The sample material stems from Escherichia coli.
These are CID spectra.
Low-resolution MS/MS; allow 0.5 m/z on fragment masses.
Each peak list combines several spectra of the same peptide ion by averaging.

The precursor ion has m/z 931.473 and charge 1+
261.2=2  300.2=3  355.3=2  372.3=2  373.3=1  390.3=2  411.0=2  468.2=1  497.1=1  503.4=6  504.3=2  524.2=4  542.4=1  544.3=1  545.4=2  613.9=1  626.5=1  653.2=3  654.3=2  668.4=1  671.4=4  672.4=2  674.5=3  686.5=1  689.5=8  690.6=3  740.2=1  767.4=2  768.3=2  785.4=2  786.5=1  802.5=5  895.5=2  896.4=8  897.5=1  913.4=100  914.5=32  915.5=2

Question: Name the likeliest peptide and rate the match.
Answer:
  EIGELENK: 0.99

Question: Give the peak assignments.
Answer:
- y_4, 503.4
- y_6, 689.5
- y_7, 802.5
- b_7-18, 767.4
- p-18, 913.4
- y_4+i, 504.3
- y_6+i, 690.6

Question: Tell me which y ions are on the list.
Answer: y4, y6 and y7.

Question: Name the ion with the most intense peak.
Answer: The ion observed at m/z 913.4 is p-18. It represents the whole peptide after loss of water.

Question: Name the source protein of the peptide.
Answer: Phage shock protein A (pspA, P0AFM6), residues 121 to 128.